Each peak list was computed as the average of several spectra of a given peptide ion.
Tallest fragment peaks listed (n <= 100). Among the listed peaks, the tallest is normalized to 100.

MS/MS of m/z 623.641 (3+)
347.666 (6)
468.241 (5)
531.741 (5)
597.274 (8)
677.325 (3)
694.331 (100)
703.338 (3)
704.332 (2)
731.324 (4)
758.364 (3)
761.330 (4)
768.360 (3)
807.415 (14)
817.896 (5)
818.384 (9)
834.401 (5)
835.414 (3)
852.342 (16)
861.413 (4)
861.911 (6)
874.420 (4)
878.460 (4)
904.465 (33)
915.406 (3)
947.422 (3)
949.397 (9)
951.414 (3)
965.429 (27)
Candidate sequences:
- FSVDKDC(cam)LPIPESSFK	99%
Chemical formula: C84H129N19O27S | Intensity explained: 83% | Stretches of unproven order: D4-C7, S13-K16
What each peak is: 468.241 = y4; 597.274 = y5; 694.331 = y6; 347.666 = y6^2; 807.415 = y7; 904.465 = y8; 768.360 = y13^2; 817.896 = y14^2; 861.413 = y15^2; 852.342 = b7; 965.429 = b8; 531.741 = b9^2; 947.422 = b8-H2O; 818.384 = y14^2 M+1; 861.911 = y15^2 M+1

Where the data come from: Material from Zea mays was analysed. Precursor fragmentation: CID.